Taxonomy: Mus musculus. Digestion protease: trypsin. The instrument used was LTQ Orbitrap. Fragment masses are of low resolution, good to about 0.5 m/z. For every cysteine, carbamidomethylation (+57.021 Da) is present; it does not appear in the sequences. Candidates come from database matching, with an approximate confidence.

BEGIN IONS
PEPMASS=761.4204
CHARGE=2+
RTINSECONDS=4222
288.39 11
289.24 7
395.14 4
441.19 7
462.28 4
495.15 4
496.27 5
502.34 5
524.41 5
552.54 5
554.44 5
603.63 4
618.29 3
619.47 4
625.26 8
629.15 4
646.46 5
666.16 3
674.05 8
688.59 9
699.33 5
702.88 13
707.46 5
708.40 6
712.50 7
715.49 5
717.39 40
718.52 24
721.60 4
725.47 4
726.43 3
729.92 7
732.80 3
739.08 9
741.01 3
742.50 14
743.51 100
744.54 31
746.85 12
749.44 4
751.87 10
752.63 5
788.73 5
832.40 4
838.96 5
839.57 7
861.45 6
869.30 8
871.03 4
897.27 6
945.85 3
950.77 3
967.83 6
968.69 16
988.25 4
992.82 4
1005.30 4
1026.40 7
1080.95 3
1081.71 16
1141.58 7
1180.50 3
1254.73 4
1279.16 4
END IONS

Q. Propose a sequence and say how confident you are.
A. EIVVLETLEDIDK(+6), 99%

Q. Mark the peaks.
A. 441.19 -> b4+; 496.27 -> y4+; 554.44 -> b5+; 625.26 -> y5+; 968.69 -> y8+; 1026.40 -> b9+; 1081.71 -> y9+; 1141.58 -> b10+; 1180.50 -> y10+; 1254.73 -> b11+

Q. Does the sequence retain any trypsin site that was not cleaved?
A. None were missed.